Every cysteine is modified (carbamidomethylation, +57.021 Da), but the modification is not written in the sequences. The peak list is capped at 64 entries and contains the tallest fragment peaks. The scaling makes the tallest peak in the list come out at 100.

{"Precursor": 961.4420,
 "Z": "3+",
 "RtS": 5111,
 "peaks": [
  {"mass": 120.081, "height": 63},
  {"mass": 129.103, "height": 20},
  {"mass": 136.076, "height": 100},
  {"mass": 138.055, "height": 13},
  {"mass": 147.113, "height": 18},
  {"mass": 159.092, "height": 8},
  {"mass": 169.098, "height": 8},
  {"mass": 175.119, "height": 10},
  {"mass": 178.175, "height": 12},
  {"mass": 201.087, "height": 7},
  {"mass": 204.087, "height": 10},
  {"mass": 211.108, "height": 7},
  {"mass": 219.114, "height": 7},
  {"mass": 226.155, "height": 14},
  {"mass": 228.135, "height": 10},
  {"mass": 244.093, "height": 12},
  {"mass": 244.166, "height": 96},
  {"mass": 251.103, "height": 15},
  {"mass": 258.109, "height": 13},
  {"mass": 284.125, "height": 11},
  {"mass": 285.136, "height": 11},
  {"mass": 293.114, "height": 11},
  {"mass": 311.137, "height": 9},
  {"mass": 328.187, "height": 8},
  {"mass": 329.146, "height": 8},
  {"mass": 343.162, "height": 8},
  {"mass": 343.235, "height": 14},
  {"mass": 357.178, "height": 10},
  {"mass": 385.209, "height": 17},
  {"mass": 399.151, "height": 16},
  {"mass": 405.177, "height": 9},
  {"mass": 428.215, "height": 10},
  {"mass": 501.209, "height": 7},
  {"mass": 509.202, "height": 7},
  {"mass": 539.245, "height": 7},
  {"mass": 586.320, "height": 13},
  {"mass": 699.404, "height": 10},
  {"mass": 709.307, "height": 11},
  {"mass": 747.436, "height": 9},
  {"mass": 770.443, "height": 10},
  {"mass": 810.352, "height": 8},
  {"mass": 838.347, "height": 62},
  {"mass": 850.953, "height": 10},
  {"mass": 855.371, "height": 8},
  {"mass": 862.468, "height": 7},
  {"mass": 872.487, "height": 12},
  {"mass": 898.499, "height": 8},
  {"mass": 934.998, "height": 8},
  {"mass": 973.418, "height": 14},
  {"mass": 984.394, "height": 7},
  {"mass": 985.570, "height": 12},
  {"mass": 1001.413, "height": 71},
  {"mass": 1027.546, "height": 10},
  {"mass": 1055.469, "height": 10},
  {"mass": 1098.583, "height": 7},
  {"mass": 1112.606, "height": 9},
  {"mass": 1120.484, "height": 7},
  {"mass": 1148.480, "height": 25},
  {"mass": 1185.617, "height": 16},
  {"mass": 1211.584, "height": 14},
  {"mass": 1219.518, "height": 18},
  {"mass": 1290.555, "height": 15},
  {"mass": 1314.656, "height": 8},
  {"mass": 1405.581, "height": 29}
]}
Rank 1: HFANAN(-17.03)AEYFAADYESAEQALNEVPK
Match probability: 35%
Competing matches: HFAN(-17.03)ANAEYFAADYESAEQALNEVPK [35%]
Localization is not certain.
Annotation, assuming the first:
136.076 → imm. Y
244.166 → y2
1001.413 → b9
120.081 → imm. F
838.347 → b8
1405.581 → b13
1148.480 → b10
129.103 → y1-18
147.113 → y1
1219.518 → b11
1185.617 → y11
1290.555 → b12
343.235 → y3
226.155 → y2-18
973.418 → a9
586.320 → y5
258.109 → EQ internal
244.093 → NE internal
709.307 → b7
293.114 → EY internal
285.136 → b2
1027.546 → y9
228.135 → LN internal
357.178 → LNE internal
699.404 → y6
428.215 → ALNE internal
770.443 → y7
405.177 → FAAD internal
311.137 → YF internal
343.162 → NEV internal
1314.656 → y12
810.352 → a8
898.499 → y8
329.146 → AEQ internal
219.114 → FA internal
201.087 → AE internal
1120.484 → a10
501.209 → b9^2
1098.583 → y10
984.394 → b9-17

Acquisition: Protein cleavage by trypsin. Measured on Orbitrap Fusion Lumos (HCD).